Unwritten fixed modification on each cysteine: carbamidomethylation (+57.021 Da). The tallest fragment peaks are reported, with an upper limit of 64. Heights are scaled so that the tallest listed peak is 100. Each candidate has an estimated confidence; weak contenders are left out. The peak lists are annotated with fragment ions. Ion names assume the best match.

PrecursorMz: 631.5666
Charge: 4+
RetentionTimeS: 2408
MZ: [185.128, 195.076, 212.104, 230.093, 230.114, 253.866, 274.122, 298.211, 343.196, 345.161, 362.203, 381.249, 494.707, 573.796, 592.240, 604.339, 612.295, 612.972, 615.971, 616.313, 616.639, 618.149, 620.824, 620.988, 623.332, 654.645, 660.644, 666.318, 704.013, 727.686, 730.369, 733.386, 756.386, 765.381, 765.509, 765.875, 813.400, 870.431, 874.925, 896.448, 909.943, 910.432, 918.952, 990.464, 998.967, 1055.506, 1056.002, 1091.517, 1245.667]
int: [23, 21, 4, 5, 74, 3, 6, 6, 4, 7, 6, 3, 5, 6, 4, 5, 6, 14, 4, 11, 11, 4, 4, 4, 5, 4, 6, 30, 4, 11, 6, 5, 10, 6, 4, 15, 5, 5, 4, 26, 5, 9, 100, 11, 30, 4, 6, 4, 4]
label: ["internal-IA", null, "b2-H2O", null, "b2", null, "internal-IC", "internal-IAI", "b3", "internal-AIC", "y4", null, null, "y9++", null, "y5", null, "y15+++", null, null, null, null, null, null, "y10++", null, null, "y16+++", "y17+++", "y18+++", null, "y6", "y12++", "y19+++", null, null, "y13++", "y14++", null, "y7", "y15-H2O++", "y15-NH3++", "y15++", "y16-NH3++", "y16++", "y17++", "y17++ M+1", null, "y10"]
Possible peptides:
1. TQIAICPNNHEVHIYEK[+114.0429]SGAK [very high]
Formula: C108H171N33O35S
Calculated mass: 2522.2336 Da
Precursor error: +1.5 ppm
Explained intensity: 77%
Backbone bonds with an ion: 14 of 20
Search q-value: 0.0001
Stretches of unproven order: T1-Q2, H10-E11, H13-I14, S18-K21

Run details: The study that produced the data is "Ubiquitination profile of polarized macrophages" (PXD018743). Biological source: Mus musculus. Sample conditions: material: macrophages; treatment: vehicle (PBS); extract: K-ε-GG ubiquitin remnant peptide enrichment. Enzyme: trypsin. Recorded with HCD fragmentation (instrument: Q Exactive).